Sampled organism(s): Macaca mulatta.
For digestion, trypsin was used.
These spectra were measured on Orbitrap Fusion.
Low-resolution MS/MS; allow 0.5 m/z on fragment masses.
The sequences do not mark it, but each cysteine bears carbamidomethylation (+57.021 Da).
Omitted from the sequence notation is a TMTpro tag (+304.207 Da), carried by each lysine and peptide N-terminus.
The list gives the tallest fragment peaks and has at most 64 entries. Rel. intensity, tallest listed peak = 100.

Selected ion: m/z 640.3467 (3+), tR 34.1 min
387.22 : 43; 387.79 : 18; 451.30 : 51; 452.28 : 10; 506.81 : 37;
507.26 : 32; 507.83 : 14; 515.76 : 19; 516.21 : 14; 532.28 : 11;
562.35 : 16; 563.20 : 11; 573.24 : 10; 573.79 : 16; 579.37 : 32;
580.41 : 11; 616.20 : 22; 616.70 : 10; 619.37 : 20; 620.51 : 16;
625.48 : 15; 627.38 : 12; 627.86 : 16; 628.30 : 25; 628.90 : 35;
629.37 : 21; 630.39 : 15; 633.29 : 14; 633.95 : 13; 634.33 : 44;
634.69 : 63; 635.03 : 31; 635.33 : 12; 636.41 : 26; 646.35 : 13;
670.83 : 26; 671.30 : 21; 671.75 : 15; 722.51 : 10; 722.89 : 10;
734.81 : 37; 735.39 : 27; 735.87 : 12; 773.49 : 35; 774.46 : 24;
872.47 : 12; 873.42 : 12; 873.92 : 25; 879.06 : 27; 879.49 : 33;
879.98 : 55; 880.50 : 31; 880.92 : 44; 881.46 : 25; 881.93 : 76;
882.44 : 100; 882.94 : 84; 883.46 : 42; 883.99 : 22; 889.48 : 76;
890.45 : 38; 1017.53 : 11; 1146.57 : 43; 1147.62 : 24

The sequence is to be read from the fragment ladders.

The precursor sits at m/z 640.3467 with charge 3+, so the neutral mass is 1918.018 Da.

Reading from the C-terminal end, the y series starts at water plus a proton (19.018):
y1 451.30: +432.28 = K(+304.21)
y2 579.37: +128.07 = Q
y3 636.41: +57.04 = G
y4 773.49: +137.08 = H
Step from the last y ion to MH+: 1145.54 = an unresolved gap

Series: b; read from: N-terminus; start: a proton (1.007):
b2 532.28: +531.27 = a gap that may be A + R, or L/I + N, or Q + V, after taking off the terminal +304.21 (this step gives no order)
b3 646.35: +114.07 = N
b5 889.48: +243.13 = a gap that may be D + Q, or E + N, or G + W, or R + S (this step gives no order)
b6 1017.53: +128.05 = Q
b7 1146.57: +129.04 = E

That gives {531.27}N{243.13}QEHGQK; these steps do not settle the rest.

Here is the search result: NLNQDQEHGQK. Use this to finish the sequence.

- (tmtpro)-NL: calculated 531.334, observed 531.27
- QD: calculated 243.086, observed 243.13
Its calculated mass is 1918.015 Da, and the precursor gives 1918.018.

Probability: 99%
Peak labels:
451.30  y1+
579.37  y2+
636.41  y3+
773.49  y4+
387.22  y4++
515.76  y6++
573.24  y7++
532.28  b2+
646.35  b3+
889.48  b5+
1017.53  b6+
1146.57  b7+
670.83  b9++
734.81  b10++
562.35  y2-NH3+
619.37  y3-NH3+
633.29  b8-H2O++
628.30  b3-H2O+ or y8-H2O++
634.69  prec-H2O+++
452.28  y1+ isotope
580.41  y2+ isotope
890.45  b5+ isotope
1147.62  b7+ isotope